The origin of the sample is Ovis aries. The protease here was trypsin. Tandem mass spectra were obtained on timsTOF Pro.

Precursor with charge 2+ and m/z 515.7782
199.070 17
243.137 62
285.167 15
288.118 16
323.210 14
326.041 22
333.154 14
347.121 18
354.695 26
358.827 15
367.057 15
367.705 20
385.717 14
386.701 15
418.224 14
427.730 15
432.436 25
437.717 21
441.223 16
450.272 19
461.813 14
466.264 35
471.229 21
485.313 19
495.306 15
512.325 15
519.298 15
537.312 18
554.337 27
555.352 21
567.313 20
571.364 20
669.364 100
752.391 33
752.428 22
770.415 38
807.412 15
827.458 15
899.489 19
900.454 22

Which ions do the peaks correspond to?
m/z 285.167: b2
m/z 554.337: b5
m/z 669.364: b6
m/z 770.415: b7
m/z 385.717: b7^2
m/z 243.137: y2-18
m/z 537.312: b5-17
m/z 752.391: b7-18
m/z 441.223: b8-18^2
m/z 288.118: internal ADT

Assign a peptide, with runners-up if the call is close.
QRVVADTEL
Confidence: 95%